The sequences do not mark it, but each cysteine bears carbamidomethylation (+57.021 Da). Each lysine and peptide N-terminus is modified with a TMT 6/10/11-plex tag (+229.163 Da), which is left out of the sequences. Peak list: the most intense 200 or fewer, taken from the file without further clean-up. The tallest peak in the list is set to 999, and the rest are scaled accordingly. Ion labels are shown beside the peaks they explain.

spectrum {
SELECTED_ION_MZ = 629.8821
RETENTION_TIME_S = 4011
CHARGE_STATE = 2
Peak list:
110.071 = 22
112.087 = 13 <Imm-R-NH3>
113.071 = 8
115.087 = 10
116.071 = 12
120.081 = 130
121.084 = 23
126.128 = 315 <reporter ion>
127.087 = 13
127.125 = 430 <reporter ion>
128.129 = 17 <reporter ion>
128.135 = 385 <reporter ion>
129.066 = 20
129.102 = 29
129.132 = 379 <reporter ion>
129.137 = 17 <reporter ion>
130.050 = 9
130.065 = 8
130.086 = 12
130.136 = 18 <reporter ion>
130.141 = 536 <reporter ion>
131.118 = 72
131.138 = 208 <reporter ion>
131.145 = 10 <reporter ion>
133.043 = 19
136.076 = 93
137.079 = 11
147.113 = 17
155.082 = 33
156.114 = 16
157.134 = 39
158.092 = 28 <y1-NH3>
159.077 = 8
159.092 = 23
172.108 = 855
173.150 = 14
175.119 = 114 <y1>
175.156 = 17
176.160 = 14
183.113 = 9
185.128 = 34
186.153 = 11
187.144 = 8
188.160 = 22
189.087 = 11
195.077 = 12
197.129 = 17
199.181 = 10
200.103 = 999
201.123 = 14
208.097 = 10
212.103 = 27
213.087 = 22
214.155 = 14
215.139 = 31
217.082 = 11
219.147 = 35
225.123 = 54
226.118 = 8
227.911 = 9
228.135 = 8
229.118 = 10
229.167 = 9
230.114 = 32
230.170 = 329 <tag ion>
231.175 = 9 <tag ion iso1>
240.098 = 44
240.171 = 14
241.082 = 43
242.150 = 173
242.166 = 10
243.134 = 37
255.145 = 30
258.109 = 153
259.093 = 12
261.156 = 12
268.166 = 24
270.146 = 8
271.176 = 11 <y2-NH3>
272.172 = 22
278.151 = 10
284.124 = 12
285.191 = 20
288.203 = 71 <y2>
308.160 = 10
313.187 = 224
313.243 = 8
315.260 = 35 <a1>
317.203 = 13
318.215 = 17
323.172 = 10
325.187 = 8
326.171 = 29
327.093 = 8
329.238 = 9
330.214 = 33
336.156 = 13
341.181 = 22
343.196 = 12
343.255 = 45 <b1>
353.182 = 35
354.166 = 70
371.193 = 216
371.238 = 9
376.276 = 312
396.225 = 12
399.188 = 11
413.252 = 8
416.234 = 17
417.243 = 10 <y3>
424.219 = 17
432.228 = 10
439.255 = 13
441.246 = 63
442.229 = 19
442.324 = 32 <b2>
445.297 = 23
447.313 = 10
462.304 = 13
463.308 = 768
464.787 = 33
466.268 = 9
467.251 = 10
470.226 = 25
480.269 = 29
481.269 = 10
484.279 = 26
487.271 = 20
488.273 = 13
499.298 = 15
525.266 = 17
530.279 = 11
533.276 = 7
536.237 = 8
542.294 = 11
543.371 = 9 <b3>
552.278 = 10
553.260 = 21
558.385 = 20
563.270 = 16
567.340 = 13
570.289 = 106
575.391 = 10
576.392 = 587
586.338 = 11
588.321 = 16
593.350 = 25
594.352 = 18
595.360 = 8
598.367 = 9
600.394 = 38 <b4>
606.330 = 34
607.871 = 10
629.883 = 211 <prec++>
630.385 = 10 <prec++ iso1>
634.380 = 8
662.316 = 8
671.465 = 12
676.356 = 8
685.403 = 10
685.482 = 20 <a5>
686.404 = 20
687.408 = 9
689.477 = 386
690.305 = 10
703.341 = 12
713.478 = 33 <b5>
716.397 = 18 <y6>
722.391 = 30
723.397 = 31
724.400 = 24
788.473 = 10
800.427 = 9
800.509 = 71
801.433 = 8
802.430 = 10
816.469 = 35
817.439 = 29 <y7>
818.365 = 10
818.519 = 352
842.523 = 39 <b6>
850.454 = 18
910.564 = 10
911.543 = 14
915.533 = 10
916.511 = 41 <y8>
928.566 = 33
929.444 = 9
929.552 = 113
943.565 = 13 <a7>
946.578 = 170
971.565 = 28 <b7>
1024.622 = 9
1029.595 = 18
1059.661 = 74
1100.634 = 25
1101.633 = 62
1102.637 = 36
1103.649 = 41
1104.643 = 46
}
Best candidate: LVTGIEELR
ID confidence: good
Close rivals: none in contention
Intensity explained: 29%; Protein's organism: Homo sapiens; Precursor neutral mass: 1257.750 Da; Order not shown by the fragments: none

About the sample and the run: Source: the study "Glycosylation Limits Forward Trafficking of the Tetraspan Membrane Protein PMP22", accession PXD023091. Source species: Homo sapiens. The sample was digested using trypsin. Note that fragmentation was by HCD.